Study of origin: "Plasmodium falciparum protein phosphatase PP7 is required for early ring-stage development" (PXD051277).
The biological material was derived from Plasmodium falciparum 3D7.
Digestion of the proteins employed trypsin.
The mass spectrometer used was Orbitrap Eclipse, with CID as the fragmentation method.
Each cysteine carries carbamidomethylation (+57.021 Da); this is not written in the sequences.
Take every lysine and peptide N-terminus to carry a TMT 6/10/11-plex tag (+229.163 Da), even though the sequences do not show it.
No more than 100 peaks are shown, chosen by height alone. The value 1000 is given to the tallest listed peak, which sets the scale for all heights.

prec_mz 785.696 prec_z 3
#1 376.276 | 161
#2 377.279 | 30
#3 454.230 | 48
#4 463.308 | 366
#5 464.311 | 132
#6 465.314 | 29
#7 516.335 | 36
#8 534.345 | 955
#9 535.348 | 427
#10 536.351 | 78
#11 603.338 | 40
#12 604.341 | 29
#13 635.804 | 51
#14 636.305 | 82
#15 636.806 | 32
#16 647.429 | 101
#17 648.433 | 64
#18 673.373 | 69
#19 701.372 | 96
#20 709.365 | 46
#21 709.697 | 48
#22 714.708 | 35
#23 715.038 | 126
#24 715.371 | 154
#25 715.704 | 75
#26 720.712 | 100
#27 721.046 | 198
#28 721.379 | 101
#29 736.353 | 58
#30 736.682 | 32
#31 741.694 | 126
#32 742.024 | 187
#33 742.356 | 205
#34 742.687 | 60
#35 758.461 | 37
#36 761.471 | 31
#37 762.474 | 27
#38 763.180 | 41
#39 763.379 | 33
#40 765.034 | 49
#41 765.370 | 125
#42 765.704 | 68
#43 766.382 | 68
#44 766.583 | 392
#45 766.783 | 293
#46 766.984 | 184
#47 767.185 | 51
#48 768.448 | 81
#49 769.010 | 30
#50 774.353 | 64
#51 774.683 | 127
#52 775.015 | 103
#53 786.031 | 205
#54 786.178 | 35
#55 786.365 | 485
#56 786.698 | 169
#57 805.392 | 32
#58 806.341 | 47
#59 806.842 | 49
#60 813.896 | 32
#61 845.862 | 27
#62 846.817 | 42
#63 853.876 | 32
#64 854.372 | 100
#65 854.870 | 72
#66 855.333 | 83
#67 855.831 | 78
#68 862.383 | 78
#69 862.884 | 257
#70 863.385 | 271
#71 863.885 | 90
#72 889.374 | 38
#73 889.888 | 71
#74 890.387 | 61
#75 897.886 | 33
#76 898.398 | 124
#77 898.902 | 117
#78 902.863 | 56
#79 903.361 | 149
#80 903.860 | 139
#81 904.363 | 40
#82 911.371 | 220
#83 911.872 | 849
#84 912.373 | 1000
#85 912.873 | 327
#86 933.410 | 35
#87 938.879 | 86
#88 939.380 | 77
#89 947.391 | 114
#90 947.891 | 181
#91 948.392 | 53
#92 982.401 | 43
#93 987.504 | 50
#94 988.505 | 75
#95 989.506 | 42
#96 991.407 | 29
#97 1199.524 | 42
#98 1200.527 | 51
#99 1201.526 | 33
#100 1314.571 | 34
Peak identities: 376.276 = y1, 377.279 = y1 13C, 463.308 = y2, 464.311 = y2 13C, 465.314 = y2 13C2, 516.335 = y3-H2O, 534.345 = y3, 535.348 = y3 13C, 536.351 = y3 13C2, 603.338 = b3, 604.341 = b3 13C, 635.804 = y9++, 647.429 = y4, 648.433 = y4 13C, 761.471 = y5, 762.474 = y5 13C, 805.392 = b5, 933.410 = y14++, 987.504 = b7-H3PO4, 1199.524 = b8, 1200.527 = b8 13C, 1201.526 = b8 13C2
ID: EMLSDS[+79.9663]LNNS[+79.9663]NNIASK
Reliability: 95%
Could also be: none
Mods: phosphorylation on S6 and phosphorylation on S10; Theoretical neutral mass: 2354.0632 Da; Share of listed intensity explained: 22%; Bonds covered: 10 of 15; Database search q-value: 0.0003; Observed mass: 2354.066 Da